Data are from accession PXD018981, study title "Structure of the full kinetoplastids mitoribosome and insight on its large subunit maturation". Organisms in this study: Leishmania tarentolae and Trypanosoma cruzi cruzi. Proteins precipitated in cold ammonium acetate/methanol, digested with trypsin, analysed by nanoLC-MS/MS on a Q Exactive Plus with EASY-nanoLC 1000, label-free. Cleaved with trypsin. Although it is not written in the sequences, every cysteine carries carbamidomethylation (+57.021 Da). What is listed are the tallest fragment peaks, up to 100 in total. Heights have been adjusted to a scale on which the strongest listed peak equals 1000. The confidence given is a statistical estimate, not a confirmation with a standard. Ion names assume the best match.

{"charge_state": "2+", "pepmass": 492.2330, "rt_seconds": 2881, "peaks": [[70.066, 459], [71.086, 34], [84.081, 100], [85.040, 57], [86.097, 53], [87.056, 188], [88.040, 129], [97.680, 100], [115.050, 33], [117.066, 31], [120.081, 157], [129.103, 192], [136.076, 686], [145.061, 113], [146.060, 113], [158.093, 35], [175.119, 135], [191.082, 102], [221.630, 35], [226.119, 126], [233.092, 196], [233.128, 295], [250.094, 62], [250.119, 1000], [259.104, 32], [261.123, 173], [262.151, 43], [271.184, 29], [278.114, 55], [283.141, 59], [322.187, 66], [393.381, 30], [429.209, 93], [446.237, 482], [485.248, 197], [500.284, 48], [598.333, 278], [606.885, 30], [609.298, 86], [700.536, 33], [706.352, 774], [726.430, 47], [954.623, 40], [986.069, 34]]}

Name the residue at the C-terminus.
Arginine [R].

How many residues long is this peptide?
8 amino acid residues.

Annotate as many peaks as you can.
a2 = 250.119, y6 = 706.352, Imm-Y = 136.076, y4 = 446.237, Imm-P = 70.066, YP-CO internal = 233.128, a1 = 87.056, YP internal = 261.123, y1 = 175.119, y4-NH3 = 429.209, y5 = 609.298, b2 = 278.114, y2 = 262.151, y1-NH3 = 158.093

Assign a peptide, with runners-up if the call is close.
NYPYPSSR (0.99)
Looks chimeric with: SGNKLYFR, 2+, precursor 492.77. Ions: b2 = 145.061, b3 = 259.104, y2 = 322.187, y3 = 485.248, b5 = 500.284, y4 = 598.333, y5 = 726.430